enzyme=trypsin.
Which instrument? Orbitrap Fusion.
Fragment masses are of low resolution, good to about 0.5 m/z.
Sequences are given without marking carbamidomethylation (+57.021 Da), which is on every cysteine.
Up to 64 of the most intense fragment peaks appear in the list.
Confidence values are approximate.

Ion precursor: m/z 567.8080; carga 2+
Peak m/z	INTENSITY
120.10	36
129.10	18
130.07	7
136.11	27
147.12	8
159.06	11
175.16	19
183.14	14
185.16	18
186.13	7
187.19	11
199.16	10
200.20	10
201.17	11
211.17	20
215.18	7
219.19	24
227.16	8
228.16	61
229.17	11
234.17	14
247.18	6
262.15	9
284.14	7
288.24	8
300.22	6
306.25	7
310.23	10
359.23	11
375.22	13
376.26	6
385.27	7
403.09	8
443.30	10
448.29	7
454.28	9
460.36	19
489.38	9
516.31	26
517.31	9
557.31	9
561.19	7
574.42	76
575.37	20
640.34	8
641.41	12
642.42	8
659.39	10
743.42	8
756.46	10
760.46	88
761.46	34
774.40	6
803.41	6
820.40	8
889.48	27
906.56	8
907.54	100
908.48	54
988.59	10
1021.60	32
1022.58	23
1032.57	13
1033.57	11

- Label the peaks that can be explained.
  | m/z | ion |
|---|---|
| 175.16 | y1 |
| 288.24 | y2 |
| 359.23 | y3 |
| 460.36 | y4 |
| 574.42 | y5 |
| 760.46 | y6 |
| 907.54 | y7 |
| 454.28 | y7²⁺ |
| 1021.60 | y8 |
| 228.16 | b2 |
| 375.22 | b3 |
| 561.19 | b4 |
| 443.30 | y4-NH3 |
| 557.31 | y5-NH3 |
| 743.42 | y6-NH3 |
| 889.48 | y7-H2O |
| 211.17 | b2-NH3 |
| 200.20 | a2 |
| 120.10 | immonium F |
| 159.06 | immonium W |
| 575.37 | y5 iso1 |
| 761.46 | y6 iso1 |
| 908.48 | y7 iso1 |
| 1022.58 | y8 iso1 |

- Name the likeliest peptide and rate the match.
  INFWNTALR
Confidence: 0.99